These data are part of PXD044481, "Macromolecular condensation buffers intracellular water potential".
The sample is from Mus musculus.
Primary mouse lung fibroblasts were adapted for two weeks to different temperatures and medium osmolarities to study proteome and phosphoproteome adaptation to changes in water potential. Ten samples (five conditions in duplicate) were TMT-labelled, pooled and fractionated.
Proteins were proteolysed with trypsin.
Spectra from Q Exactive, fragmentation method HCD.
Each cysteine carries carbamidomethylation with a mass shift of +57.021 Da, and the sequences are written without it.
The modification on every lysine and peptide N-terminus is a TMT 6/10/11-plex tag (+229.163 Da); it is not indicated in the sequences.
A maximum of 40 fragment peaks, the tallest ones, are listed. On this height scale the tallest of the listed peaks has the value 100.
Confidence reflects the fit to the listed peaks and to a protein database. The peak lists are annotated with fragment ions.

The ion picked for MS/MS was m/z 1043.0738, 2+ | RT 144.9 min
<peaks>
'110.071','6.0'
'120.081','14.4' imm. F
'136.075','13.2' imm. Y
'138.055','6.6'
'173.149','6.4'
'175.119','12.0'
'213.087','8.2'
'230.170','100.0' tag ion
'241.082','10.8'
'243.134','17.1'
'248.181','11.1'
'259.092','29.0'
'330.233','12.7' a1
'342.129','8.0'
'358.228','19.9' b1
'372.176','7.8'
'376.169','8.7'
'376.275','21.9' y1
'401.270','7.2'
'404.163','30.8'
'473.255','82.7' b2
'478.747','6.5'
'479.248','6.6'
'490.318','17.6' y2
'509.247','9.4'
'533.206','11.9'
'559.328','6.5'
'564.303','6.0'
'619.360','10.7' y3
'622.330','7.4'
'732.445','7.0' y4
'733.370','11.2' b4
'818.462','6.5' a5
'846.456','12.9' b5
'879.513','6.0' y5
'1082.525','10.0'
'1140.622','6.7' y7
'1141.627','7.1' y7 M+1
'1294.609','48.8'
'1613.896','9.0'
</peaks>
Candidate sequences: {"QDPYLVNFFLENK": "99%"}
Modified residues: only the fixed ones
Intensity explained: 55%
Bond coverage: 10 of 12
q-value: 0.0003
Residues whose order the peaks leave open: P3-Y4, N7-F8